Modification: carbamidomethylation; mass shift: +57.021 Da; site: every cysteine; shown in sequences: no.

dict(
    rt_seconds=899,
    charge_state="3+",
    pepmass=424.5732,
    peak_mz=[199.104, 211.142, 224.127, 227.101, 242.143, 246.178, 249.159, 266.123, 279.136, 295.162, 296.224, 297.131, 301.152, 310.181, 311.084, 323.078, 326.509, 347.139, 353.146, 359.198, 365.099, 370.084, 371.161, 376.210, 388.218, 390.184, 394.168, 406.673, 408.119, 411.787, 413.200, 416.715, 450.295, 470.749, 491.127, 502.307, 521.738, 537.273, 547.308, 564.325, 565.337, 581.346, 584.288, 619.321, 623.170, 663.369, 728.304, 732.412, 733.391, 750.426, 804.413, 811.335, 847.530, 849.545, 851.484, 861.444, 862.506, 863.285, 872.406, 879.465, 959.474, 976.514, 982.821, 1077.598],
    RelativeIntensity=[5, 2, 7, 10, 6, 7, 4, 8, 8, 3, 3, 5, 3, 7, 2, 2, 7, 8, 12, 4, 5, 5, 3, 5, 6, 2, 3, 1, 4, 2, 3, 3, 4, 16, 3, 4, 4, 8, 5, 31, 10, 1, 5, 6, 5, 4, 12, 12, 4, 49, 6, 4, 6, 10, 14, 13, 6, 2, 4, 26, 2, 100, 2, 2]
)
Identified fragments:
y(4): 564.325
y(6) +SV: 750.426
y(7) +E: 879.465
y(8) +P: 976.514
y(4)-NH3: 547.308
y(6)-H2O: 732.412
y(6)-NH3: 733.391
y(7)-H2O: 861.444
b(8)-H2O: 804.413
internal PE: 227.101
internal SVN: 301.152
internal VPES: 413.200
Call: VPVPESVNFKR
Chance of being right: 90%
Molecular formula: C58H94N16O16 | Calculated mass: 1270.7034 Da | Share of listed intensity explained: 49% | Bonds covered: 4 of 10 | Residues the ladder does not order: V1-V3, S6-V7, N8-R11

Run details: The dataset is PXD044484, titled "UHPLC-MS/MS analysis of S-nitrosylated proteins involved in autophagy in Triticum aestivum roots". The sample derives from Triticum aestivum. The sample: strain: Kazanskaya Yubileinaya; material: root tips; extract: water-soluble proteins, in-gel trypsin digest of excised gel band. The proteins underwent trypsin digestion. MS/MS acquired on timsTOF Pro 2.